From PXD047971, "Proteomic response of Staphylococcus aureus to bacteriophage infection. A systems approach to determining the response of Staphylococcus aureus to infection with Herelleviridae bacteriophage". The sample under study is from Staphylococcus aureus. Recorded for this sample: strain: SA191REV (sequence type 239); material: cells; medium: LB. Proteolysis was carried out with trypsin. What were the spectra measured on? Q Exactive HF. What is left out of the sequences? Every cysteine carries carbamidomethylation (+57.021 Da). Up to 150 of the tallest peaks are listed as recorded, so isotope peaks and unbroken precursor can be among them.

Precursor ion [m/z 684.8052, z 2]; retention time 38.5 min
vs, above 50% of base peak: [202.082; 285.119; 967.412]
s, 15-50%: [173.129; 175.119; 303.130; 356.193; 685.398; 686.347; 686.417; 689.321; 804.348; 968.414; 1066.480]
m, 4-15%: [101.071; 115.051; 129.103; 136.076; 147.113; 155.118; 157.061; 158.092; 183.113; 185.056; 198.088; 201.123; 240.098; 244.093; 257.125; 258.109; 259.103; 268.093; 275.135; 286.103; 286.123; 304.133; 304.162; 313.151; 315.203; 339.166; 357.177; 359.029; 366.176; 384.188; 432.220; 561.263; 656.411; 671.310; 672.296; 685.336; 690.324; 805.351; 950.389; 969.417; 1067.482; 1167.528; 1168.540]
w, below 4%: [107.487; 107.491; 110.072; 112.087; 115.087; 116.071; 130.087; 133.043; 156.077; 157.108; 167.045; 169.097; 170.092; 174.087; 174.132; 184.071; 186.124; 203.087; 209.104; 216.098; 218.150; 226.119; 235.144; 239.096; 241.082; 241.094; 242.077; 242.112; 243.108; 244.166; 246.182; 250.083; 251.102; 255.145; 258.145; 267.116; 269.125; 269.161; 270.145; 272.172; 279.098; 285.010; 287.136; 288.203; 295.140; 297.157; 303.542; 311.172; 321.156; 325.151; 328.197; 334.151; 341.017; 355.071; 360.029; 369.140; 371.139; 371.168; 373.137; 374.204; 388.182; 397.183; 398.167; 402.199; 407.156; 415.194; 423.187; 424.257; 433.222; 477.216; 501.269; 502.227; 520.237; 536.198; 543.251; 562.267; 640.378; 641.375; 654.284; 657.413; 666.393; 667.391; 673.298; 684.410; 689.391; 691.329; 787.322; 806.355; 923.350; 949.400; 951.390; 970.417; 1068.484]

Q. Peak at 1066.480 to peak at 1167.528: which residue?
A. Difference 101.048, in line with threonine (T) (residue mass 101.048).

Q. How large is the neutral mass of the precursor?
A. Take the m/z, subtract 1.00728, multiply what remains by 2, and you get 1367.596 Da.

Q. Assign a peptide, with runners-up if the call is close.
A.
  SNTVYDQEQER, firm

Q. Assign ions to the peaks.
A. 101.071 [imm. Q] | 112.087 [imm. R-NH3] | 136.076 [imm. Y] | 157.108 [y1-H2O] | 158.092 [y1-NH3] | 173.129 [internal TV-CO] | 174.087 [a2] | 174.132 [internal TV-CO isotope] | 175.119 [y1] | 183.113 [internal TV-H2O] | 184.071 [b2-H2O] | 185.056 [b2-NH3] | 198.088 [internal NT-H2O] | 201.123 [internal TV] | 202.082 [b2] | 203.087 [b2 isotope] | 216.098 [internal NT] | 240.098 [internal QE-H2O] | 244.093 [internal DQ] | 251.102 [internal YD-CO] | 258.109 [internal QE] | 275.135 [a3] | 279.098 [internal YD] | 285.119 [b3-H2O] | 286.103 [b3-NH3] | 286.123 [b3-H2O isotope] | 287.136 [y2-NH3] | 303.130 [b3] | 304.133 [b3 isotope] | 304.162 [y2] | 373.137 [internal DQE] | 374.204 [a4] | 384.188 [b4-H2O] | 402.199 [b4] | 407.156 [internal YDQ] | 415.194 [y3-NH3] | 432.220 [y3] | 433.222 [y3 isotope] | 536.198 [internal YDQE] | 543.251 [y4-H2O] | 561.263 [y4] | 562.267 [y4 isotope] | 671.310 [y5-H2O] | 672.296 [y5-NH3] | 673.298 [y5-NH3 isotope] | 689.321 [y5] | 690.324 [y5 isotope] | 691.329 [y5 2nd isotope] | 787.322 [y6-NH3] | 804.348 [y6] | 805.351 [y6 isotope] | 806.355 [y6 2nd isotope] | 949.400 [y7-H2O] | 950.389 [y7-NH3] | 951.390 [y7-NH3 isotope] | 967.412 [y7] | 968.414 [y7 isotope] | 969.417 [y7 2nd isotope] | 970.417 [y7 3rd isotope] | 1066.480 [y8] | 1067.482 [y8 isotope] | 1068.484 [y8 2nd isotope] | 1167.528 [y9] | 1168.540 [y9 isotope]